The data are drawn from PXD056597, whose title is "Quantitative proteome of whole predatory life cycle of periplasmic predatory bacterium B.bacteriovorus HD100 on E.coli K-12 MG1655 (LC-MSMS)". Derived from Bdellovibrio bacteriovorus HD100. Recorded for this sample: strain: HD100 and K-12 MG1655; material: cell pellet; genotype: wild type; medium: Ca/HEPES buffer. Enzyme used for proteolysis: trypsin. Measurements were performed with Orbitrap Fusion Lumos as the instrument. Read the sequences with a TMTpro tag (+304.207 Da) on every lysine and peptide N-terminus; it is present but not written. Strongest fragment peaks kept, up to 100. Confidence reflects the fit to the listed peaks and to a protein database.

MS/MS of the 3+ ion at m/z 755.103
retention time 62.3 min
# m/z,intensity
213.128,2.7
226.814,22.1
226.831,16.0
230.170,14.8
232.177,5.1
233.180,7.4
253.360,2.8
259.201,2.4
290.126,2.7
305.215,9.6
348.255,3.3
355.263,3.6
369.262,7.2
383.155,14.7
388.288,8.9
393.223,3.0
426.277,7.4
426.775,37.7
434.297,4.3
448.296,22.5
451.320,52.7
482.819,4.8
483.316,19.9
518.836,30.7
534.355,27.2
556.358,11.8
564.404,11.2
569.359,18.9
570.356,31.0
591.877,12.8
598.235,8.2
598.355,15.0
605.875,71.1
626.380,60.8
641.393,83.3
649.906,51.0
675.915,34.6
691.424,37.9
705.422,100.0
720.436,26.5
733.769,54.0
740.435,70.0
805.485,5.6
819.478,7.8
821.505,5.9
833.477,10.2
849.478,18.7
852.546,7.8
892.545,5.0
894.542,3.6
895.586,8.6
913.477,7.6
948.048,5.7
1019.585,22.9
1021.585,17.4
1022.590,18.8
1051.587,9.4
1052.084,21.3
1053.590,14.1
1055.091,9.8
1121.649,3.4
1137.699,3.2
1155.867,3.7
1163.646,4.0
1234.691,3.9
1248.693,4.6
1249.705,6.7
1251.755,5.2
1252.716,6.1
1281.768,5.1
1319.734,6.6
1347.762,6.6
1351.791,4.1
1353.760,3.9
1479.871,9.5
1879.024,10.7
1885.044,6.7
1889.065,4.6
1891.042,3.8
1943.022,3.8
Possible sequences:
#1 KDIATNVEWM[Oxidation]K, probability 99%
PTMs: oxidation on M10
Molecular formula: C83[13C]21H170N18[15N]6O28S
Calculated mass: 2262.2864 Da
Share of listed intensity explained: 40%
Cleavages seen: 10 of 10
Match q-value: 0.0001
Precursor neutral mass: 2262.287 Da
Order not shown by the fragments: none
Fragment assignments: 305.22 -> tag ion; 369.26 -> b1++; 426.78 -> b2++; 434.30 -> y1-NH3+; 451.32 -> y1+; 483.32 -> b3++; 518.84 -> b4++; 534.36 -> y2-CH4SO+; 569.36 -> b5++; 598.36 -> y2+; 626.38 -> b6++; 675.92 -> b7++; 720.44 -> y3-CH4SO+; 733.77 -> prec-CH4SO+++; 740.44 -> b8++; 833.48 -> b9++; 849.48 -> y4-CH4SO+; 852.55 -> b2+; 913.48 -> y4+; 1251.76 -> b6+; 1347.76 -> y9-CH4SO+; 1479.87 -> b8+